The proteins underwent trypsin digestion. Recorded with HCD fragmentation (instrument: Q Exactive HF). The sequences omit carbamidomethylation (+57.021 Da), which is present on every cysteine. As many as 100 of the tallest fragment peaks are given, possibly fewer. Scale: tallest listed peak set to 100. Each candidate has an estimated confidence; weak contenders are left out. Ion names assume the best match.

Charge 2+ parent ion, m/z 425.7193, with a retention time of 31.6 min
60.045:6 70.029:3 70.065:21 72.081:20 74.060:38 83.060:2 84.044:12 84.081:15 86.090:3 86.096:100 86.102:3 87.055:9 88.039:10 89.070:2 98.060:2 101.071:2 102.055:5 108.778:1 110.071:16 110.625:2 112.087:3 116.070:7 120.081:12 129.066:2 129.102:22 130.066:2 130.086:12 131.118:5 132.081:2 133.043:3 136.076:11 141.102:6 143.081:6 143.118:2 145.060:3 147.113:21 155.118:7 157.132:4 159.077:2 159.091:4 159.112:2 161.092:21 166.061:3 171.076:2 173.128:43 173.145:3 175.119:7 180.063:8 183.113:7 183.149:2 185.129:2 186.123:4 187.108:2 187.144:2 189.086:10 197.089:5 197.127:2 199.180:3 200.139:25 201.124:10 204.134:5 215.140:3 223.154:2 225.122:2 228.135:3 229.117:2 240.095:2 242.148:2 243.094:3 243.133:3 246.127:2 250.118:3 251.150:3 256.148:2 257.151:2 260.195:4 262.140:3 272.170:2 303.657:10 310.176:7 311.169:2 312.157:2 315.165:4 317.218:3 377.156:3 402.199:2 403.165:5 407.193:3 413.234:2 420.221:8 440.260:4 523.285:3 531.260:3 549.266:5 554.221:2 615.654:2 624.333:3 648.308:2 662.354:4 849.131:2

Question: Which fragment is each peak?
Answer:
- y1 +K, 147.113
- y2 +L, 260.195
- y3 +C, 420.221
- y4 +E, 549.266
- y5 +L, 662.354
- b2 +TS, 189.086
- y1-H2O, 129.102
- y1-NH3, 130.086
- y4-H2O, 531.260
- b2-H2O, 171.076
- a1, 74.060
- a2, 161.092
- int(LEC), 403.165
- imm S, 60.045
- imm E-H2O, 84.044
- imm K-NH3, 84.081
- imm L/I, 86.096
- imm E, 102.055
- imm C(cam), 133.043

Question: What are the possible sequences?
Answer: TSLECLK, 0.99

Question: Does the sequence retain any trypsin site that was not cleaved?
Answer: Missed cleavages: none.

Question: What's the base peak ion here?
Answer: The peak at m/z 86.096 belongs to imm L/I, i.e. the immonium ion of leucine or isoleucine.

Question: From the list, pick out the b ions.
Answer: b2.

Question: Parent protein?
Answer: F-box/WD repeat-containing protein 11 (FBXW11, Q9UKB1, Homo sapiens), residues 268 to 274.